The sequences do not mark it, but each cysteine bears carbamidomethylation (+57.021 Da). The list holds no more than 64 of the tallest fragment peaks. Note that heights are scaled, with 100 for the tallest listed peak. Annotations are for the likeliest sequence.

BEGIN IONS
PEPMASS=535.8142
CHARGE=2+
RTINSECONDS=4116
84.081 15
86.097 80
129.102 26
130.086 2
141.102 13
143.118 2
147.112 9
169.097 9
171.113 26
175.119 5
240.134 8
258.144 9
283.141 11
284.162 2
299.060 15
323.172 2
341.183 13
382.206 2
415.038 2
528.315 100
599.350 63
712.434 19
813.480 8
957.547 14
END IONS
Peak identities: {"y5": 528.315, "immonium L/I": 86.097, "y6": 599.350, "b2": 171.113, "y1-H2O": 129.102, "y7": 712.434, "immonium K-NH3": 84.081, "b4-H2O": 341.183, "internal AP-CO": 141.102, "internal PGQ": 283.141, "internal AP": 169.097, "y1": 147.112, "b3": 258.144, "y8": 813.480, "b3-H2O": 240.134, "y1-NH3": 130.086, "internal PGQV": 382.206, "a2": 143.118}
Suggested sequence: LGSTLAPGQVK (confidence 99%)
Mods: none; Elemental formula: C47H83N13O15; Calculated monoisotopic mass: 1069.6132 Da; Bond coverage: 6 of 10; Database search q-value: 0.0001; Protein match: ThiJ/PfpI family protein (PP_3431, Q88HC9)

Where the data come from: Source organism: Pseudomonas putida KT2440. For digestion, trypsin was used. The mass spectrometer used for acquisition was LTQ Orbitrap XL.